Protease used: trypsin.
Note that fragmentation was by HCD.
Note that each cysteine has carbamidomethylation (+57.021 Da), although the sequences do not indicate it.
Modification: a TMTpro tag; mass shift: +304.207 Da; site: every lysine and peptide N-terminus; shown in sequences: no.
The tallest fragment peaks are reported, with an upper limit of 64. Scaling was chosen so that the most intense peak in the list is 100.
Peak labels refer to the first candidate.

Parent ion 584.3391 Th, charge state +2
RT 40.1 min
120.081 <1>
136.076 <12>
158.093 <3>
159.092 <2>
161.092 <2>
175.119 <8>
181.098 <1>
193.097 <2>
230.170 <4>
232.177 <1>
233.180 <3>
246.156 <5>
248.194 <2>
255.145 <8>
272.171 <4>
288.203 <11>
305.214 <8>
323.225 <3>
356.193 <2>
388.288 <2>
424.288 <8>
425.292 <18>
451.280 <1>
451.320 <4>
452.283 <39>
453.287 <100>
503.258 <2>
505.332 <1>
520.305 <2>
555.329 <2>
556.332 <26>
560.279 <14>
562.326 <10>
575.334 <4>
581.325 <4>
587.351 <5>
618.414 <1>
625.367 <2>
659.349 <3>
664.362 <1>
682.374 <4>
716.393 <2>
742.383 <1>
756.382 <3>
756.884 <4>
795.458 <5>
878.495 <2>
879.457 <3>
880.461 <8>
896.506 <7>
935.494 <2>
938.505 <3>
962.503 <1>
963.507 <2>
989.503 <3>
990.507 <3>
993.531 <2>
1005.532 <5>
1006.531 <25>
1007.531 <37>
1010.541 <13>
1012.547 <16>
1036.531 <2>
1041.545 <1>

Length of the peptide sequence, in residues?
Peptide length = 7 residues.

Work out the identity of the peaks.
452.283 b1, 424.288 a1, 175.119 y1, 255.145 y2-NH3, 305.214 whole tag, 896.506 b5, 587.351 y5, 795.458 b4, 575.334 precursor-H2O++, 581.325 b2, 682.374 b3, 272.171 y2, 158.093 y1-NH3, 356.193 y3-NH3, 878.495 b5-H2O, 716.393 y6, 120.081 F immonium, 664.362 b3-H2O

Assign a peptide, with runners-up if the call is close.
1. FETLTPR - 0.98

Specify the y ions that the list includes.
y1, y2, y5 and y6.

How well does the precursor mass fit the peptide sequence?
Calculated m/z: 584.3383; error: +1.4 ppm.

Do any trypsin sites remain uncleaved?
Count: 0.

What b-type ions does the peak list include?
b1, b2, b3, b4 and b5.